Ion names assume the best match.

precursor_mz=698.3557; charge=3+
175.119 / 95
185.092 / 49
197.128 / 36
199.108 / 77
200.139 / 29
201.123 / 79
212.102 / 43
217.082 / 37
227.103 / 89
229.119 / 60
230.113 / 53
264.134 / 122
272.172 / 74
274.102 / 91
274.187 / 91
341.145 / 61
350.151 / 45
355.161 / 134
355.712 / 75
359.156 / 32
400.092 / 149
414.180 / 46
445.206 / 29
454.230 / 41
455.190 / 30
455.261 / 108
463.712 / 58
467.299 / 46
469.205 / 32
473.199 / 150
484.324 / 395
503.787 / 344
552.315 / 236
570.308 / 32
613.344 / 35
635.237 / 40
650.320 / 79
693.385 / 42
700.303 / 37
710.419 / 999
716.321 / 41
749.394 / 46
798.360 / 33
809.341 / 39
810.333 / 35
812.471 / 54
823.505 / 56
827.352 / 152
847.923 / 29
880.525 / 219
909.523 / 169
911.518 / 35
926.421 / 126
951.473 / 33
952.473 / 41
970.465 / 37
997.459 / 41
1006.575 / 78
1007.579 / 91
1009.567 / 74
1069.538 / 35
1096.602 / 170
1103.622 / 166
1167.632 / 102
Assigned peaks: 175.119 (y1 +R); 484.324 (y4 +PVL); 710.419 (y6 +PE); 355.712 (y6^2); 823.505 (y7 +L); 880.525 (y8 +G); 1009.567 (y9 +E); 1096.602 (y10 +S); 1167.632 (y11 +A); 230.113 (b2 +[+57.0215]-AT); 359.156 (b3 +E); 473.199 (b4 +N); 827.352 (b7 +PEQ); 926.421 (b8 +V); 997.459 (b9 +A); 467.299 (y4-NH3); 212.102 (b2-H2O); 341.145 (b3-H2O); 455.190 (b4-H2O); 809.341 (b7-H2O); 810.333 (b7-NH3); 445.206 (a4); 197.128 (internal PV); 199.108 (internal PE-CO); 217.082 (internal SE); 227.103 (internal PE); 274.102 (internal SEG); 355.161 (internal PEQ); 454.230 (internal PEQV); 469.205 (internal NPEQ)
Best candidate: [+57.0215]-ATENPEQVASEGLPEPVLR (65%)

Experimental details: Organism of origin: Homo sapiens. Sample details: strain: HEK293T; material: cells; treatment: paclitaxel (mitotic arrest); time: mitosis; medium: DMEM with 10% fetal bovine serum; extract: anti-FLAG immunoprecipitation, in-gel digest. The protein sample was treated with trypsin for digestion. MS instrument: Q Exactive HF | fragmentation: HCD.